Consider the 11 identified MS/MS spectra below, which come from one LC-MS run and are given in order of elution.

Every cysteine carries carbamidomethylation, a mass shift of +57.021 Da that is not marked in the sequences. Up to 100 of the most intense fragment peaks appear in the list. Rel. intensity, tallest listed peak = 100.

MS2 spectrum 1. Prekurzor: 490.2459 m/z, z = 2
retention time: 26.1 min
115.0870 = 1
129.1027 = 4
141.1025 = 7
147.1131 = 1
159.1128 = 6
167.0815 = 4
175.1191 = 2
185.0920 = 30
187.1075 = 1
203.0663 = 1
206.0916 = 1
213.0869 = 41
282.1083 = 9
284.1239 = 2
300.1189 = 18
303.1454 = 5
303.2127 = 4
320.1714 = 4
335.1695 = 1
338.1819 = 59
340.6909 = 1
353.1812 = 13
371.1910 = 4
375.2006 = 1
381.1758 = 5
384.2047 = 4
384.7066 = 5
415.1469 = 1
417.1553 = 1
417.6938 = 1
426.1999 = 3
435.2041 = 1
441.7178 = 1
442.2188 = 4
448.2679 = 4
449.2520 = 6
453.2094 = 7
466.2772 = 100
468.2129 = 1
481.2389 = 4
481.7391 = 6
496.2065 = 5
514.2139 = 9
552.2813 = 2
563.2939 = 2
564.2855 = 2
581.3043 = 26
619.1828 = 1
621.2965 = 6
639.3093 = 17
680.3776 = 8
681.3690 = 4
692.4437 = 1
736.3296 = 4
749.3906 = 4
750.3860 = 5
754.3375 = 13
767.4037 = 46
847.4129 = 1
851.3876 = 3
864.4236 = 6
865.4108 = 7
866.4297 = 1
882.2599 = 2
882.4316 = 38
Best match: PDSVDYRK - 99%
Marked peaks:
147.1131,y1
303.2127,y2
466.2772,y3
581.3043,y4
680.3776,y5
340.6909,y5++
767.4037,y6
384.2047,y6++
882.4316,y7
441.7178,y7++
213.0869,b2
300.1189,b3
514.2139,b5
129.1027,y1-H2O
448.2679,y3-H2O
449.2520,y3-NH3
563.2939,y4-H2O
749.3906,y6-H2O
375.2006,y6-H2O++
864.4236,y7-H2O
865.4108,y7-NH3
282.1083,b3-H2O
381.1758,b4-H2O
496.2065,b5-H2O
185.0920,a2
481.2389,precursor-H2O++
159.1128,int(SV-CO)
187.1075,int(SV)
203.0663,int(DS)
320.1714,int(YR)

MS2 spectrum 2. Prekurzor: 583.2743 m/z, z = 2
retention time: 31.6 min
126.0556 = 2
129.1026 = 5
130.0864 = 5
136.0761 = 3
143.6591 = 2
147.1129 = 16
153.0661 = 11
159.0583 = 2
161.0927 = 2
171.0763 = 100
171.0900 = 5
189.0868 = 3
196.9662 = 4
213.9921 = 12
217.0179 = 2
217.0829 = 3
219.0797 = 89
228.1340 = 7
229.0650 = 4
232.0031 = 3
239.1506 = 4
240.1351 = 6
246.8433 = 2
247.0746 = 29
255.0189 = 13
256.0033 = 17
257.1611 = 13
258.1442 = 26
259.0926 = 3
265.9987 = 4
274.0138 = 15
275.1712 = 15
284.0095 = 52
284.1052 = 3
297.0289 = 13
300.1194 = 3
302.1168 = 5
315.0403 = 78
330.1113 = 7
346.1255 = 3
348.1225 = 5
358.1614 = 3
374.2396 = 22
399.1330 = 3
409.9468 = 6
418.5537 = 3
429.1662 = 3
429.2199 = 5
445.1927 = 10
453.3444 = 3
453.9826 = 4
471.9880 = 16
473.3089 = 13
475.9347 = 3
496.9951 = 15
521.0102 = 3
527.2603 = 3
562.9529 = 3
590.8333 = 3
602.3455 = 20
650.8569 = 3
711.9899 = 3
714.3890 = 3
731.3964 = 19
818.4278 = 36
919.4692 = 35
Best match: DMTSEEVVQK - 99%
Marked peaks:
147.1129,y1
275.1712,y2
374.2396,y3
473.3089,y4
602.3455,y5
731.3964,y6
818.4278,y7
919.4692,y8
247.0746,b2
348.1225,b3
129.1026,y1-H2O
130.0864,y1-NH3
257.1611,y2-H2O
258.1442,y2-NH3
229.0650,b2-H2O
330.1113,b3-H2O
219.0797,a2
161.0927,int(TS-CO)
171.0763,int(TS-H2O)
189.0868,int(TS)
217.0829,int(SE)
228.1340,int(VQ)
259.0926,int(EE)
346.1255,int(SEE)
358.1614,int(EEV)
445.1927,int(SEEV)

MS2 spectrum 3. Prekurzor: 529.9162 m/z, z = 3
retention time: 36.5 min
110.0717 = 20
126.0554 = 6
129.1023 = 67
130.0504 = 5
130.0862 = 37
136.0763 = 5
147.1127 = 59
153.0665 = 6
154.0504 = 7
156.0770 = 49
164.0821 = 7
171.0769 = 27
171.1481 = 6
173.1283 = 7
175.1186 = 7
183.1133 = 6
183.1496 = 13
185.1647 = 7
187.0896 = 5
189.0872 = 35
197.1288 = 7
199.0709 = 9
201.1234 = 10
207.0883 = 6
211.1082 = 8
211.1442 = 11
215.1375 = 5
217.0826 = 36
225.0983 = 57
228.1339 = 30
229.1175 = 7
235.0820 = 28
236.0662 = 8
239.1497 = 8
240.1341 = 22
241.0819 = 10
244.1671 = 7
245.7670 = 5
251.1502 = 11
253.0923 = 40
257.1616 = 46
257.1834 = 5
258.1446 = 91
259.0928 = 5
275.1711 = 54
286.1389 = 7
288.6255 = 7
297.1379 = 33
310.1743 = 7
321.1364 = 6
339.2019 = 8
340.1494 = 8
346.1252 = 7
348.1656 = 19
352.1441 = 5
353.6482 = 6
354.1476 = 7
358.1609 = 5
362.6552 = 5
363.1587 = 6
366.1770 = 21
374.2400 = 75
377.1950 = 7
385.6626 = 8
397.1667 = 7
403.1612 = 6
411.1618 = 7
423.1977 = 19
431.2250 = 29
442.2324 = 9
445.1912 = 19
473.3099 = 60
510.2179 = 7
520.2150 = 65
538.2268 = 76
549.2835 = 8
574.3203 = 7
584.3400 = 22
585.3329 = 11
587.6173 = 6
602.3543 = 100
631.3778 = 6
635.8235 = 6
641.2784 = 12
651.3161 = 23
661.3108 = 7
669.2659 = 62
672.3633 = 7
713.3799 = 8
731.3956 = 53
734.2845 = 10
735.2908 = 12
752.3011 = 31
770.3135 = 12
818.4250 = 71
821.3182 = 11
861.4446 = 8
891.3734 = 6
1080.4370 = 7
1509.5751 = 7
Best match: N(deam)HLGDMTSEEVVQK - 99%
Marked peaks:
147.1127,y1
275.1711,y2
374.2400,y3
473.3099,y4
602.3543,y5
731.3956,y6
818.4250,y7
253.0923,b2
366.1770,b3
423.1977,b4
538.2268,b5
669.2659,b6
770.3135,b7
385.6626,b7++
129.1023,y1-H2O
130.0862,y1-NH3
257.1616,y2-H2O
258.1446,y2-NH3
584.3400,y5-H2O
713.3799,y6-H2O
235.0820,b2-H2O
236.0662,b2-NH3
348.1656,b3-H2O
520.2150,b5-H2O
752.3011,b7-H2O
225.0983,a2
171.0769,int(TS-H2O)
189.0872,int(TS)
199.0709,int(SE-H2O)
201.1234,int(EV-CO)
211.1082,int(EV-H2O)
217.0826,int(SE)
228.1339,int(VQ)
229.1175,int(EV)
241.0819,int(EE-H2O)
251.1502,int(HL)
259.0928,int(EE)
286.1389,int(LGD)
340.1494,int(EEV-H2O)
346.1252,int(SEE)
358.1609,int(EEV)
445.1912,int(SEEV)
110.0717,imm. H

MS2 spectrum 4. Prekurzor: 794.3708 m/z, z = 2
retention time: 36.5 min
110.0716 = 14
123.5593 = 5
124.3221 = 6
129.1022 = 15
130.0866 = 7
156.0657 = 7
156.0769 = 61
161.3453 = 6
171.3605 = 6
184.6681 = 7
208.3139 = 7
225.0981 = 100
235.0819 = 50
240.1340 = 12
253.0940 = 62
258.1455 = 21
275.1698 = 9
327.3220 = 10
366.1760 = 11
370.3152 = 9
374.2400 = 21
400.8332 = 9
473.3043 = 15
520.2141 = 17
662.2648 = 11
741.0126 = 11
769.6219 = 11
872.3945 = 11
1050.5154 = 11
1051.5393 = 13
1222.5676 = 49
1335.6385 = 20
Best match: N(deam)HLGDMTSEEVVQK - 90%
Marked peaks:
275.1698,y2
374.2400,y3
473.3043,y4
1050.5154,y9
1222.5676,y11
1335.6385,y12
253.0940,b2
366.1760,b3
129.1022,y1-H2O
130.0866,y1-NH3
258.1455,y2-NH3
235.0819,b2-H2O
520.2141,b5-H2O
225.0981,a2
110.0716,imm. H

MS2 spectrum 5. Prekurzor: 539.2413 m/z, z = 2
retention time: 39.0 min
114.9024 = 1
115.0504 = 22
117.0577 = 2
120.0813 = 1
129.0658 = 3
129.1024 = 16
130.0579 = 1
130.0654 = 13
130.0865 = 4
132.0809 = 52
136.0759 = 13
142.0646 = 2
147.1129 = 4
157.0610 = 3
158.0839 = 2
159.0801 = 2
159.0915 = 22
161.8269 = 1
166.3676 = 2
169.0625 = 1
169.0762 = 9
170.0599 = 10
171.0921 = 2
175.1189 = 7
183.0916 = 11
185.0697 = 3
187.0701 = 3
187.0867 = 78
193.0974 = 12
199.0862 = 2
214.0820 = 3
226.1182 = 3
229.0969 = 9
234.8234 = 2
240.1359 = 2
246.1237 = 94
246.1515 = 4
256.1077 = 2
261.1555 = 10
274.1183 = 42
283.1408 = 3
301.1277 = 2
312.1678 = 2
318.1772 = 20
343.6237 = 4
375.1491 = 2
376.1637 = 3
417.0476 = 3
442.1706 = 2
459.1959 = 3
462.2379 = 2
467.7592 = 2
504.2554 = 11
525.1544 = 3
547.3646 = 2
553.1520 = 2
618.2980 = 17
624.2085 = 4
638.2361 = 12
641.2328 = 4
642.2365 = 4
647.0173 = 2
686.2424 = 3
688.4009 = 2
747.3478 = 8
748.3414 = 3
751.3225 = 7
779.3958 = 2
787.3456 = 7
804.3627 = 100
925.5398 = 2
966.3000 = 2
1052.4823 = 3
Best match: SWGENWGNK - 99%
Marked peaks:
147.1129,y1
261.1555,y2
318.1772,y3
504.2554,y4
618.2980,y5
747.3478,y6
804.3627,y7
274.1183,b2
129.1024,y1-H2O
130.0865,y1-NH3
256.1077,b2-H2O
442.1706,b4-H2O
246.1237,a2
169.0625,int(GE-H2O)
187.0701,int(GE)
301.1277,int(NW)
159.0915,imm. W

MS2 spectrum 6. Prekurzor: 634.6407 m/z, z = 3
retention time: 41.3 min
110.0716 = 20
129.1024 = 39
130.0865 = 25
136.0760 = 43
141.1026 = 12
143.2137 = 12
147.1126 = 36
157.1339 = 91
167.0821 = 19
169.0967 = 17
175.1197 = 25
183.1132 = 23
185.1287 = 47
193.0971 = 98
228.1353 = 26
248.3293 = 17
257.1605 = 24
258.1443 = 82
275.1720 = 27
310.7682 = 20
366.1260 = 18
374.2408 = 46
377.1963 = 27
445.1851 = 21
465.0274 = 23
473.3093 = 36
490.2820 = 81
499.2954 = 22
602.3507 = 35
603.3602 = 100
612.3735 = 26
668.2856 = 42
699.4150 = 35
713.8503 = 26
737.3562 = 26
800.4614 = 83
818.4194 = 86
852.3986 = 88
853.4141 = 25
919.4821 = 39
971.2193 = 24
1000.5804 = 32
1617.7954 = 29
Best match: LAMNHLGDMTSEEVVQK - 99%
Marked peaks:
147.1126,y1
275.1720,y2
374.2408,y3
473.3093,y4
602.3507,y5
818.4194,y7
919.4821,y8
185.1287,b2
852.3986,b8
129.1024,y1-H2O
130.0865,y1-NH3
257.1605,y2-H2O
258.1443,y2-NH3
157.1339,a2
110.0716,imm. H

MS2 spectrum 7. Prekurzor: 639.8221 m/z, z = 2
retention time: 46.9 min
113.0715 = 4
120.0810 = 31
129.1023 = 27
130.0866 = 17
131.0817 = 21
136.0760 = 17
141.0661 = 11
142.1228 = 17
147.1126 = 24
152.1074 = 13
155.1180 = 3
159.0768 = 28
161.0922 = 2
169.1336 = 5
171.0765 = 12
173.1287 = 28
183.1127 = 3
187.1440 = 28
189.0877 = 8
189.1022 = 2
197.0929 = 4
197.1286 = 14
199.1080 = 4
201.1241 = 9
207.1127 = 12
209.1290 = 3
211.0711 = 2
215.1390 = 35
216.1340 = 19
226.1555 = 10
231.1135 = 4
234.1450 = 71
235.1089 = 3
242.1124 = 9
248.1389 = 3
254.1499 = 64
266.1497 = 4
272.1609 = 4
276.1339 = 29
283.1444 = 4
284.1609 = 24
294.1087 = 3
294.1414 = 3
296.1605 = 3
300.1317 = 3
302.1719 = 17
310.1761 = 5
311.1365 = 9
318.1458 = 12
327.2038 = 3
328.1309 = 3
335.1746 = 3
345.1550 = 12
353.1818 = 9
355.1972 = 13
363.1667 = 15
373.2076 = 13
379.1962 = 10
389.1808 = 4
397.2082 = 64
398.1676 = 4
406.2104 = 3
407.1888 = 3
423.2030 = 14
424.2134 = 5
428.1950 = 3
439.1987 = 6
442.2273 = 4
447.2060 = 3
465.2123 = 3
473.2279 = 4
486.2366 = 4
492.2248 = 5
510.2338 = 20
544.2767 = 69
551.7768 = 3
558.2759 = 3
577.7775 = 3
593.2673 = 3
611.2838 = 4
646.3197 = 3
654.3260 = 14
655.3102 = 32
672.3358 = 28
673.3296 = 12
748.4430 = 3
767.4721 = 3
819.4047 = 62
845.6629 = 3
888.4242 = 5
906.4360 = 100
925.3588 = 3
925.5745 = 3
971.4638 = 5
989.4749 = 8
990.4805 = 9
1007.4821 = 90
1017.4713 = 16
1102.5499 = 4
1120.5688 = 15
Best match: ASLTSFQFYSK - 99%
Marked peaks:
147.1126,y1
234.1450,y2
397.2082,y3
544.2767,y4
672.3358,y5
819.4047,y6
906.4360,y7
1007.4821,y8
1120.5688,y9
159.0768,b2
272.1609,b3
373.2076,b4
129.1023,y1-H2O
130.0866,y1-NH3
216.1340,y2-H2O
379.1962,y3-H2O
654.3260,y5-H2O
655.3102,y5-NH3
888.4242,y7-H2O
989.4749,y8-H2O
1102.5499,y9-H2O
551.7768,y9-H2O++
141.0661,b2-H2O
254.1499,b3-H2O
355.1972,b4-H2O
442.2273,b5-H2O
131.0817,a2
161.0922,int(TS-CO)
171.0765,int(TS-H2O)
173.1287,int(SL-CO)
183.1127,int(SL-H2O)
187.1440,int(LT-CO)
189.0877,int(TS)
197.1286,int(LT-H2O)
201.1241,int(SL)
207.1127,int(SF-CO)
215.1390,int(LT)
235.1089,int(SF)
248.1389,int(FQ-CO)
276.1339,int(FQ)
283.1444,int(FY-CO)
284.1609,int(SLT-H2O)
302.1719,int(SLT)
311.1365,int(FY)
345.1550,int(SFQ-H2O)
363.1667,int(SFQ)
423.2030,int(FQF)
439.1987,int(QFY)
510.2338,int(SFQF)
120.0810,imm. F
136.0760,imm. Y
990.4805,y8-H2O isotope

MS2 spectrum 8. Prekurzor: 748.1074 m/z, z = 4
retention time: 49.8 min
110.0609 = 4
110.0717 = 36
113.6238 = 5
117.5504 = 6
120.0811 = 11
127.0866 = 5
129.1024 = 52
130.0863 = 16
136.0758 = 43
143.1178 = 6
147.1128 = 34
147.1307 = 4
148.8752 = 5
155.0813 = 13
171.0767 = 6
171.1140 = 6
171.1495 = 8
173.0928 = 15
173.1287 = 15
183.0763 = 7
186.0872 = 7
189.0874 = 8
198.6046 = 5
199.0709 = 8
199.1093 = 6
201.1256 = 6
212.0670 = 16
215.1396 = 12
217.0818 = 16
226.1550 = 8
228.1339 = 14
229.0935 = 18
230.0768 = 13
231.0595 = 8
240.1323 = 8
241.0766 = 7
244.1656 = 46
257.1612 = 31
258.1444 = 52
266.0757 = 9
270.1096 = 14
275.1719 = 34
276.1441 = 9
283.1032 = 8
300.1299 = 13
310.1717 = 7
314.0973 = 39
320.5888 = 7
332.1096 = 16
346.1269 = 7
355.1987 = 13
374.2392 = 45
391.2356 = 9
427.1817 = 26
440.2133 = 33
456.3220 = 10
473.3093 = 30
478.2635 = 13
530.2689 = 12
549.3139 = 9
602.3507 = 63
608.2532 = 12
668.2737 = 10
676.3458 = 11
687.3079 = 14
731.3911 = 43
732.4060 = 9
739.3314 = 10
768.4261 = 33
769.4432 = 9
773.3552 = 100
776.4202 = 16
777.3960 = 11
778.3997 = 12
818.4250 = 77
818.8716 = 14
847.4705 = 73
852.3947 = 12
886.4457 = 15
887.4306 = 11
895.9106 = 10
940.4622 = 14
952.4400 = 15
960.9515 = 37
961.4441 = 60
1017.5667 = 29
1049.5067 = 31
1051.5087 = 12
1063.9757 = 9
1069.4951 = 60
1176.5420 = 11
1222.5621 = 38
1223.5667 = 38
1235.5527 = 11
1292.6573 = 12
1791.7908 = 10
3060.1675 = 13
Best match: EASLGVHTYELAMNHLGDMTSEEVVQK picked at isotope +1 - 85%; something else - 15%
Marked peaks:
147.1128,y1
275.1719,y2
374.2392,y3
473.3093,y4
602.3507,y5
731.3911,y6
818.4250,y7
1222.5621,y11
129.1024,y1-H2O
130.0863,y1-NH3
257.1612,y2-H2O
258.1444,y2-NH3
183.0763,b2-H2O
270.1096,b3-H2O
440.2133,b5-H2O
676.3458,b7-H2O
777.3960,b8-H2O
1069.4951,b10-H2O
818.8716,b15-NH3++
960.9515,b18-H2O++
961.4441,b18-NH3++
173.0928,a2
143.1178,int(LG-CO)
171.0767,int(TS-H2O)
171.1140,int(LG)
189.0874,int(TS)
199.0709,int(SE-H2O)
217.0818,int(SE)
228.1339,int(VQ)
346.1269,int(SEE)
110.0717,imm. H
136.0758,imm. Y
778.3997,b8-H2O isotope
1223.5667,y11 isotope

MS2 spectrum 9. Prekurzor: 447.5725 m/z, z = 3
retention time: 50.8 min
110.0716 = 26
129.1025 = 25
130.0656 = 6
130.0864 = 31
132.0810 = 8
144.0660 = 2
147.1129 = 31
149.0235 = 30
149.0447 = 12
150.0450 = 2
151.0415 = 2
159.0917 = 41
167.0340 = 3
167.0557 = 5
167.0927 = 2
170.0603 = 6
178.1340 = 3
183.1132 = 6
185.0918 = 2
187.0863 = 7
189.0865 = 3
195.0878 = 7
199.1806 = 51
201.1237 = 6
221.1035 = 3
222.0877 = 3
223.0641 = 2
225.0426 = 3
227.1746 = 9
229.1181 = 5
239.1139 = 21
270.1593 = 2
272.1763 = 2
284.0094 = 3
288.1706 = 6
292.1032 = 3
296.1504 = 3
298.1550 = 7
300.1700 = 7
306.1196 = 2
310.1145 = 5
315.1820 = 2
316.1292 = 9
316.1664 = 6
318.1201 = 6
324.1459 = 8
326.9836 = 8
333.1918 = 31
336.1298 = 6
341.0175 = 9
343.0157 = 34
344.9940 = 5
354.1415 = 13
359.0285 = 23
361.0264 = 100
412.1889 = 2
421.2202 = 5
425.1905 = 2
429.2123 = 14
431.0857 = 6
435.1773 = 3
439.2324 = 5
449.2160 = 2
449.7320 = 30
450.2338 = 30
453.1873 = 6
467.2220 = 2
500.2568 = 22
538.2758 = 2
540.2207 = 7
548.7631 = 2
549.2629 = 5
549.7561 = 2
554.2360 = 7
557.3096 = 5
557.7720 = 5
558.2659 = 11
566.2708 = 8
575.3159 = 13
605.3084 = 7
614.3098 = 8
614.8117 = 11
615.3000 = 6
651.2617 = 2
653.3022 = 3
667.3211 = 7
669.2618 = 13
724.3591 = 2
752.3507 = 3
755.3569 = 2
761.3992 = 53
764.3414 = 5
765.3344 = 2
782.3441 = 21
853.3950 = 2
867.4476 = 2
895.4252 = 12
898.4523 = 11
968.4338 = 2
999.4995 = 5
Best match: ILDTHWELWK - 99%
Marked peaks:
147.1129,y1
333.1918,y2
575.3159,y4
761.3992,y5
898.4523,y6
449.7320,y6++
999.4995,y7
500.2568,y7++
557.7720,y8++
614.3098,y9++
227.1746,b2
895.4252,b7
129.1025,y1-H2O
130.0864,y1-NH3
315.1820,y2-H2O
316.1664,y2-NH3
557.3096,y4-H2O
548.7631,y8-H2O++
549.2629,y8-NH3++
605.3084,y9-H2O++
199.1806,a2
336.1298,int(DTH-H2O)
354.1415,int(DTH)
425.1905,int(THW)
429.2123,int(WEL)
435.1773,int(HWE-H2O)
453.1873,int(HWE)
467.2220,int(LDTH)
540.2207,int(DTHW)
554.2360,int(THWE)
566.2708,int(HWEL)
110.0716,imm. H
159.0917,imm. W
450.2338,y6++ isotope
614.8117,y9++ isotope

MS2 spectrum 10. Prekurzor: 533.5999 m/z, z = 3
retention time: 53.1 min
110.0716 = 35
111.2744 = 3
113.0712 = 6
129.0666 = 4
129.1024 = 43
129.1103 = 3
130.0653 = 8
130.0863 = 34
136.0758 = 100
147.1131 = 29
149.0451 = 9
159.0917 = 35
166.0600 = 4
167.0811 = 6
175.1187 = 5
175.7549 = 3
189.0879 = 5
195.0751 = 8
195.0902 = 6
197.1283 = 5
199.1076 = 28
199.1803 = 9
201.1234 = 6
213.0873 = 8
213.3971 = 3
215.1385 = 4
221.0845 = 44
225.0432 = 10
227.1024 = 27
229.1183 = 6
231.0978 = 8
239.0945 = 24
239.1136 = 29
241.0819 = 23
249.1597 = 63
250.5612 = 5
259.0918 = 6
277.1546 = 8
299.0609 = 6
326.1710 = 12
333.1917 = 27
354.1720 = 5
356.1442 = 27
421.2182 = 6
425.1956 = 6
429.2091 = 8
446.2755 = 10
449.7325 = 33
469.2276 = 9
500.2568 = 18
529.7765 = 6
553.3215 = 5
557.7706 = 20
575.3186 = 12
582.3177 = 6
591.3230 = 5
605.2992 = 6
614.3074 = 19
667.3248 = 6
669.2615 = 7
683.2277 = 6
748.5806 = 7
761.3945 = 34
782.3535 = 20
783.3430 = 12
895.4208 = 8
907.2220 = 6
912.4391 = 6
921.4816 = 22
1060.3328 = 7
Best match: EEILDTHWELWK - 99%
Marked peaks:
147.1131,y1
333.1917,y2
446.2755,y3
575.3186,y4
761.3945,y5
449.7325,y6++
500.2568,y7++
557.7706,y8++
614.3074,y9++
259.0918,b2
129.1024,y1-H2O
130.0863,y1-NH3
605.2992,y9-H2O++
241.0819,b2-H2O
231.0978,a2
425.1956,int(THW)
110.0716,imm. H
159.0917,imm. W

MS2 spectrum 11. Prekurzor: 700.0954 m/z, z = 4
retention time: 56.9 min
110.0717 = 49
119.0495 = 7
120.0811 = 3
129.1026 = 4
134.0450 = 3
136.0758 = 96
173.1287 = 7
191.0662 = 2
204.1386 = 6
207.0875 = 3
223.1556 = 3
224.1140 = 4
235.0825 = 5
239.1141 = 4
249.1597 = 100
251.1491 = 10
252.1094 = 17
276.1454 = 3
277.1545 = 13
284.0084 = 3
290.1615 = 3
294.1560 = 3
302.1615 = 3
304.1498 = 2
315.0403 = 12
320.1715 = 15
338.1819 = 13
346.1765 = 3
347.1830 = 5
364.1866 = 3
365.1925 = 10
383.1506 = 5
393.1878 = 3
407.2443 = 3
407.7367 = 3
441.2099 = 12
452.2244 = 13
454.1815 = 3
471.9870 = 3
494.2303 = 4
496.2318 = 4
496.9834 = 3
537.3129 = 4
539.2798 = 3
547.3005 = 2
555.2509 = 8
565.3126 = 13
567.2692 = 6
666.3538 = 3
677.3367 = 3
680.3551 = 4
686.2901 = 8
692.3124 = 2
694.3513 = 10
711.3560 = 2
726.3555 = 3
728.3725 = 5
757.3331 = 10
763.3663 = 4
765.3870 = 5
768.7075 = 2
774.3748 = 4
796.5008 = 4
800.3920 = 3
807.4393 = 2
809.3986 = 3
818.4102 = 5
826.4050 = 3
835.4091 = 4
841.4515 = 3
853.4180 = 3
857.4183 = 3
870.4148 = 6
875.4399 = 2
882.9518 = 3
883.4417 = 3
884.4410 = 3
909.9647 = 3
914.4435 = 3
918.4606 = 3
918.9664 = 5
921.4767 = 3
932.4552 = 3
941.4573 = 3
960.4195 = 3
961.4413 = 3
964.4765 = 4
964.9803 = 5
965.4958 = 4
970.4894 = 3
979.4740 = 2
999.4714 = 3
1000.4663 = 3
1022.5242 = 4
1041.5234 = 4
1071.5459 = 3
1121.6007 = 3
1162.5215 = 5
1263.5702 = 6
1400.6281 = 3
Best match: YISIHNLEASLGVHTYELAMNHLGD - 99%
Marked peaks:
134.0450,y1
191.0662,y2
304.1498,y3
441.2099,y4
555.2509,y5
686.2901,y6
757.3331,y7
870.4148,y8
999.4714,y9
1162.5215,y10
1263.5702,y11
1400.6281,y12
835.4091,y15++
914.4435,y17++
774.3748,y21+++
277.1545,b2
364.1866,b3
728.3725,b6
841.4515,b7
970.4894,b8
1041.5234,b9
964.4765,b17++
692.3124,y12-NH3++
826.4050,y15-H2O++
346.1765,b3-H2O
711.3560,b6-NH3
249.1597,a2
223.1556,int(IH-CO)
224.1140,int(HN-CO)
239.1141,int(HT)
251.1491,int(IH)
252.1094,int(HN)
294.1560,int(GVH)
320.1715,int(SIH-H2O)
338.1819,int(SIH)
365.1925,int(IHN)
383.1506,int(MNH)
452.2244,int(SIHN)
496.2318,int(MNHL)
110.0717,imm. H
136.0758,imm. Y
964.9803,b17++ isotope
1000.4663,y9 isotope

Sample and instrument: The sample was taken from Homo sapiens. Acquired with HCD fragmentation.